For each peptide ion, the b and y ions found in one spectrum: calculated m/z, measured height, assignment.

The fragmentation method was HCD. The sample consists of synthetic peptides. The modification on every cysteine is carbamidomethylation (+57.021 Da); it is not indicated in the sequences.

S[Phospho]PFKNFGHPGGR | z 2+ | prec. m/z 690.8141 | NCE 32
Mz 175.119, rel 24, label y1 | Mz 289.162, rel 4, label y3
Mz 386.215, rel 78, label y4 | Mz 412.127, rel 10, label b3
Mz 421.207, rel 6, label y8^2 | Mz 485.254, rel 55, label y9^2
Mz 523.274, rel 14, label y5 | Mz 558.789, rel 13, label y10^2
Mz 580.295, rel 40, label y6 | Mz 607.315, rel 39, label y11^2
Mz 727.363, rel 49, label y7 | Mz 841.406, rel 84, label y8
Mz 969.501, rel 100, label y9 | Mz 1116.570, rel 6, label y10

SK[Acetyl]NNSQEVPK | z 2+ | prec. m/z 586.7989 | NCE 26
Mz 147.113, rel 5, label y1 | Mz 244.166, rel 100, label y2
Mz 258.145, rel 50, label b2 | Mz 343.234, rel 9, label y3
Mz 372.188, rel 8, label b3 | Mz 458.230, rel 1, label y8^2
Mz 472.277, rel 5, label y4 | Mz 486.231, rel 5, label b4
Mz 543.283, rel 8, label y9^2 | Mz 573.263, rel 4, label b5
Mz 600.335, rel 4, label y5 | Mz 687.367, rel 11, label y6
Mz 701.321, rel 1, label b6 | Mz 801.410, rel 15, label y7
Mz 830.364, rel 5, label b7 | Mz 915.453, rel 70, label y8
Mz 929.432, rel 13, label b8

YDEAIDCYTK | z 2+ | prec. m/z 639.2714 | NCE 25
Mz 147.113, rel 8, label y1 | Mz 248.160, rel 10, label y2
Mz 279.098, rel 100, label b2 | Mz 400.186, rel 4, label y6^2
Mz 408.140, rel 40, label b3 | Mz 411.224, rel 8, label y3
Mz 479.177, rel 41, label b4 | Mz 500.226, rel 3, label y8^2
Mz 571.254, rel 21, label y4 | Mz 592.261, rel 7, label b5
Mz 686.281, rel 84, label y5 | Mz 707.288, rel 2, label b6
Mz 799.365, rel 69, label y6 | Mz 870.403, rel 59, label y7
Mz 999.445, rel 60, label y8 | Mz 1114.472, rel 33, label y9

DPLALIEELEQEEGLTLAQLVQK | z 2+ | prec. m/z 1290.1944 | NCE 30
Mz 213.087, rel 4, label b2 | Mz 275.171, rel 17, label y2
Mz 326.171, rel 38, label b3 | Mz 374.240, rel 19, label y3
Mz 397.208, rel 91, label b4 | Mz 487.324, rel 20, label y4
Mz 510.292, rel 100, label b5 | Mz 615.382, rel 17, label y5
Mz 623.376, rel 47, label b6 | Mz 686.420, rel 40, label y6
Mz 752.419, rel 27, label b7 | Mz 799.504, rel 18, label y7
Mz 881.461, rel 54, label b8 | Mz 900.551, rel 28, label y8
Mz 994.546, rel 25, label b9 | Mz 1070.657, rel 25, label y10
Mz 1123.588, rel 7, label b10 | Mz 1199.699, rel 17, label y11
Mz 1328.742, rel 18, label y12 | Mz 1456.801, rel 9, label y13
Mz 1585.843, rel 15, label y14

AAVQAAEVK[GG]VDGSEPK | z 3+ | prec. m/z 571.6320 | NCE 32
Mz 143.081, rel 42, label b2 | Mz 147.113, rel 6, label y1
Mz 242.150, rel 19, label b3 | Mz 244.166, rel 92, label y2
Mz 366.182, rel 1, label y7^2 | Mz 370.208, rel 16, label b4
Mz 373.208, rel 4, label y3 | Mz 441.246, rel 7, label b5
Mz 460.240, rel 5, label y4 | Mz 487.251, rel 24, label y8^2
Mz 491.769, rel 1, label b9^2 | Mz 512.283, rel 6, label b6
Mz 517.262, rel 56, label y5 | Mz 536.785, rel 27, label y9^2
Mz 601.307, rel 6, label y10^2 | Mz 632.289, rel 91, label y6
Mz 636.825, rel 14, label y11^2 | Mz 641.325, rel 10, label b7
Mz 670.844, rel 12, label b13^2 | Mz 672.344, rel 24, label y12^2
Mz 731.357, rel 100, label y7 | Mz 736.373, rel 8, label y13^2
Mz 740.394, rel 5, label b8 | Mz 785.907, rel 8, label y14^2
Mz 821.426, rel 2, label y15^2 | Mz 973.495, rel 55, label y8
Mz 1072.563, rel 24, label y9 | Mz 1201.606, rel 15, label y10
Mz 1272.643, rel 13, label y11 | Mz 1343.680, rel 13, label y12

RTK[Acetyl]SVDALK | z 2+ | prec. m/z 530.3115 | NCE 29
Mz 147.113, rel 85, label y1 | Mz 258.150, rel 3, label b4^2
Mz 260.197, rel 23, label y2 | Mz 307.685, rel 2, label b5^2
Mz 331.234, rel 40, label y3 | Mz 365.198, rel 9, label b6^2
Mz 400.717, rel 12, label b7^2 | Mz 428.262, rel 7, label b3
Mz 446.261, rel 15, label y4 | Mz 515.294, rel 4, label b4
Mz 614.362, rel 9, label b5 | Mz 729.389, rel 100, label b6
Mz 800.426, rel 91, label b7 | Mz 913.510, rel 97, label b8

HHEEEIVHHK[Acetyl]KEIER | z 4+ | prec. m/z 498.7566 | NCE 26
Mz 138.066, rel 3, label b2^2 | Mz 175.119, rel 9, label y1
Mz 267.109, rel 9, label b4^2 | Mz 275.125, rel 22, label b2
Mz 331.630, rel 32, label b5^2 | Mz 373.540, rel 20, label y8^3
Mz 388.172, rel 6, label b6^2 | Mz 406.563, rel 17, label y9^3
Mz 417.246, rel 8, label y3 | Mz 422.748, rel 33, label y6^2
Mz 444.258, rel 25, label y10^3 | Mz 482.913, rel 7, label b11^3
Mz 487.272, rel 17, label y11^3 | Mz 491.277, rel 59, label y7^2
Mz 533.210, rel 7, label b4 | Mz 546.288, rel 8, label y4
Mz 559.807, rel 100, label y8^2 | Mz 573.300, rel 15, label y13^3
Mz 574.765, rel 7, label b9^2 | Mz 609.341, rel 77, label y9^2
Mz 618.987, rel 94, label y14^3 | Mz 662.253, rel 47, label b5
Mz 665.883, rel 27, label y10^2 | Mz 730.404, rel 8, label y11^2
Mz 775.337, rel 38, label b6 | Mz 844.489, rel 5, label y6
Mz 874.405, rel 9, label b7 | Mz 981.548, rel 8, label y7

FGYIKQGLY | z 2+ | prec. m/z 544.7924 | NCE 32
Mz 182.081, rel 97, label y1 | Mz 205.097, rel 46, label b2
Mz 295.165, rel 9, label y2 | Mz 368.160, rel 60, label b3
Mz 397.713, rel 3, label b7^2 | Mz 442.747, rel 3, label y7^2
Mz 454.255, rel 3, label b8^2 | Mz 480.245, rel 17, label y4
Mz 481.245, rel 11, label b4 | Mz 608.340, rel 100, label y5
Mz 609.340, rel 22, label b5 | Mz 721.424, rel 49, label y6
Mz 737.398, rel 8, label b6 | Mz 794.420, rel 34, label b7
Mz 884.488, rel 20, label y7 | Mz 907.504, rel 20, label b8
Mz 941.509, rel 39, label y8

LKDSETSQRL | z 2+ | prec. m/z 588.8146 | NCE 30
Mz 242.186, rel 22, label b2 | Mz 288.203, rel 2, label y2
Mz 357.213, rel 13, label b3 | Mz 416.262, rel 2, label y3
Mz 444.245, rel 2, label b4 | Mz 503.294, rel 6, label y4
Mz 523.267, rel 9, label b9^2 | Mz 532.273, rel 68, label y9^2
Mz 573.288, rel 3, label b5 | Mz 604.341, rel 19, label y5
Mz 733.384, rel 8, label y6 | Mz 820.416, rel 28, label y7
Mz 935.443, rel 100, label y8 | Mz 1063.538, rel 2, label y9